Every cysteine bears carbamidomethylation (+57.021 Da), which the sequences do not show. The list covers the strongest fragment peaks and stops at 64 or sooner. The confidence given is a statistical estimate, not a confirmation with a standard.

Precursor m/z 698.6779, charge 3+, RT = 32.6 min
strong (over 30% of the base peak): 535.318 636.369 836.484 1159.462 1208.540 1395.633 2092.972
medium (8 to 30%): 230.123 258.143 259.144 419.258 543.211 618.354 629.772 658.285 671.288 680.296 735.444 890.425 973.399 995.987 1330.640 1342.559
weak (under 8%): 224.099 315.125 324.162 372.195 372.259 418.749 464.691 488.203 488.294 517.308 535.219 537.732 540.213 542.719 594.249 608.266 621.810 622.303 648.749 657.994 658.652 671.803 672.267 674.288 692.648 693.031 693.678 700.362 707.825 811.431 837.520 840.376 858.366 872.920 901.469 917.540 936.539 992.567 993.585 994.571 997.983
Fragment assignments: 258.143 internal SIG, 372.195 b4, 372.259 y3, 418.749 y7++, 517.308 y4-H2O, 535.318 y4, 542.719 b10-H2O++, 543.211 b10-NH3++, 618.354 y5-H2O, 629.772 b12++, 636.369 y5, 671.288 b13-H2O++, 680.296 b13++, 735.444 y6, 836.484 y7, 840.376 b8-H2O, 858.366 b8, 890.425 y16++, 917.540 y8-H2O, 973.399 b9, 992.567 y9, 1159.462 b11, 1342.559 b13-NH3
Candidate: NSIGHGYEDEGVTVTYPKK
Confidence in the match: 99%
Formula: C92H140N24O32
Precursor error: +2.5 ppm
Share of listed intensity explained: 46%
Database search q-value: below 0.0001
Species: Flavobacterium johnsoniae
Precursor neutral mass: 2093.012 Da
Order not fixed by the main ion series: N1-I3, H5-E8, P17-K19

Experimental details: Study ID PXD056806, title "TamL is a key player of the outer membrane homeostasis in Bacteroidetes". The sample was sourced from Flavobacterium johnsoniae. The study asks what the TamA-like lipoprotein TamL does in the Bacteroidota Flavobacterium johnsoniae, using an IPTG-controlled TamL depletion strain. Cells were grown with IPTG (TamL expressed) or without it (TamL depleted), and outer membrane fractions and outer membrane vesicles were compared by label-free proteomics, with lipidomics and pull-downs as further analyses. Sample conditions: medium: CYE medium. The protease used was trypsin. Run on timsTOF Pro.